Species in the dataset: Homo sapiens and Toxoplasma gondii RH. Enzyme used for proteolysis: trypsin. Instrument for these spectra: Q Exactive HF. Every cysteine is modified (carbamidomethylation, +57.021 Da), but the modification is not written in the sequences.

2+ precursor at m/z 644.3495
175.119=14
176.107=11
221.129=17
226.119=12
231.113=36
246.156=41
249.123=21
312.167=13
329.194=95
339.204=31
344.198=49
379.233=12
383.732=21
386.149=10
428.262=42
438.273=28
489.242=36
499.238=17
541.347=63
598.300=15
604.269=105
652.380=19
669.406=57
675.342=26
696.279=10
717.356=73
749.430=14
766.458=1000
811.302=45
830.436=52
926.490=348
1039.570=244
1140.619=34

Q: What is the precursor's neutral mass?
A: The m/z less the proton mass (1.00728), all multiplied by 2, is 1286.684 Da.

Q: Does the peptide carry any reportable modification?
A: No reportable modification.

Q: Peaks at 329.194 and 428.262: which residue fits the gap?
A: Measured gap 99.068 versus residue mass 99.068: a match to valine (V).

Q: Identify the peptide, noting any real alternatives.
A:
  FTLCPQLVPGR | very strong, 99%

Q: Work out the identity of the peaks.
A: 175.119 y(1) | 329.194 y(3) | 428.262 y(4) | 541.347 y(5) | 669.406 y(6) | 766.458 y(7) | 383.732 y(7)^2 | 926.490 y(8) | 1039.570 y(9) | 1140.619 y(10) | 249.123 b(2) | 312.167 y(3)-NH3 | 652.380 y(6)-NH3 | 749.430 y(7)-NH3 | 231.113 b(2)-H2O | 344.198 b(3)-H2O | 221.129 a(2) | 226.119 internal-PQ | 339.204 internal-PQL | 386.149 internal-CPQ | 438.273 internal-PQLV | 499.238 internal-LCPQ

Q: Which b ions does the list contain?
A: b2.

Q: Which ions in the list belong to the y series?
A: y1, y3, y4, y5, y6, y7, y8, y9 and y10.

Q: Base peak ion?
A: m/z 766.458 is identified as y(7), representing the last 7 residues (PQLVPGR), charge 1+.

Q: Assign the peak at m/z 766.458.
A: Peak at m/z 766.458, assigned y(7): the last 7 residues (PQLVPGR), charge 1+.